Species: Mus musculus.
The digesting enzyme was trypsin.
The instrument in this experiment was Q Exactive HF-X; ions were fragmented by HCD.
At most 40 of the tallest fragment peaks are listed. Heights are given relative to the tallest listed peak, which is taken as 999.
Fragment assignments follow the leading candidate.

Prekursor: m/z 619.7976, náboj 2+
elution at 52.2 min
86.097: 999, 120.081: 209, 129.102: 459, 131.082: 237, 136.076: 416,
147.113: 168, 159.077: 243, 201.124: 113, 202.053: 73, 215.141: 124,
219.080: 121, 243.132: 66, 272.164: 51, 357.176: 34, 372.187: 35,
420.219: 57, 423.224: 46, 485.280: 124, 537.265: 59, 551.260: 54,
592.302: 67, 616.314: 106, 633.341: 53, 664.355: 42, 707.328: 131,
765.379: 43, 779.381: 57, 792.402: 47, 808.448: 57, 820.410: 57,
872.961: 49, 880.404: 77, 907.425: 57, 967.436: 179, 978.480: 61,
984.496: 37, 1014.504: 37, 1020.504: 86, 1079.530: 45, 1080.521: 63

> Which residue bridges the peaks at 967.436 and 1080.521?
They sit 113.085 apart, and that matches leucine or isoleucine (L/I) (residue mass 113.084).

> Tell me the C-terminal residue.
Lysine (K)

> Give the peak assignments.
ion	m/z
y1	147.113
y3	423.224
y4	537.265
y6	765.379
y7	880.404
y8	967.436
y9	1080.521
b2	159.077
b3	272.164
y1-H2O	129.102
a2	131.082
internal-LS	201.124
imm. L/I	86.097
imm. F	120.081

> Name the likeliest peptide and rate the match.
SALSDDINFEK (99%)

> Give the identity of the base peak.
The ion imm. L/I accounts for m/z 86.097: the immonium ion of leucine or isoleucine.

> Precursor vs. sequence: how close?
The calculated m/z is 619.7986, so the error is -1.6 ppm.

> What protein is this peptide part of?
Serum response factor-binding protein 1 (Srfbp1, Q9CZ91), residues 86 to 96.

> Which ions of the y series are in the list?
y1, y3, y4, y6, y7, y8 and y9.